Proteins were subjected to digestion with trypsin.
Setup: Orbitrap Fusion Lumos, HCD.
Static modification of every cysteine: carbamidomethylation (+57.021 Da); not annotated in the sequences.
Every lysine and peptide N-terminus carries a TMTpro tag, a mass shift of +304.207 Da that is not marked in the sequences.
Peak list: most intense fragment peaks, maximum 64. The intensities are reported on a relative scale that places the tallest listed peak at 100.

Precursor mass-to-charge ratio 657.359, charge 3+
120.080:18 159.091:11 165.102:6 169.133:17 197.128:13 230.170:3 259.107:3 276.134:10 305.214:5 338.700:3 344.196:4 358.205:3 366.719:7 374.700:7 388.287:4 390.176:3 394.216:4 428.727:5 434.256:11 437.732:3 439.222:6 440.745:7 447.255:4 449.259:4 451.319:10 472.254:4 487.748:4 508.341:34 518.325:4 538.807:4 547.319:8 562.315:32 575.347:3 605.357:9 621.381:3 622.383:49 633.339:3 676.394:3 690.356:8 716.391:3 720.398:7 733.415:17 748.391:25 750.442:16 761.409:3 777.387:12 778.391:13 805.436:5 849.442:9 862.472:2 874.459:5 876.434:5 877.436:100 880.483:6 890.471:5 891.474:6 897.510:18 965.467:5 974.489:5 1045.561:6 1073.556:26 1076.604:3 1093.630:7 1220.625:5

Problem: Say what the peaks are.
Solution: 451.319 -> y1; 508.341 -> y2; 622.383 -> y3; 750.442 -> y4; 897.510 -> y5; 449.259 -> y5 2+; 1093.630 -> y7; 547.319 -> y7 2+; 434.256 -> b1; 562.315 -> b2; 748.391 -> b3; 877.436 -> b4; 974.489 -> b5; 1073.556 -> b6; 1220.625 -> b7; 605.357 -> y3-NH3; 733.415 -> y4-NH3; 880.483 -> y5-NH3; 440.745 -> y5-NH3 2+; 1076.604 -> y7-NH3; 538.807 -> y7-NH3 2+; 720.398 -> a3; 849.442 -> a4; 1045.561 -> a6; 169.133 -> int PV-CO; 197.128 -> int PV; 276.134 -> int FQ; 344.196 -> int PVF; 390.176 -> int FQN; 472.254 -> int PVFQ; 120.080 -> immonium F; 159.091 -> immonium W; 305.214 -> intact tag

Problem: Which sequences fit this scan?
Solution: EQWEPVFQNGK
ID confidence: 99%
Lower-ranked matches: n/a

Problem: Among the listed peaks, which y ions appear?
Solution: y1, y2, y3, y4, y5 and y7.

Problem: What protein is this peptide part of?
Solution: Protein FRG1 (FRG1, Q14331), residues 136 to 146.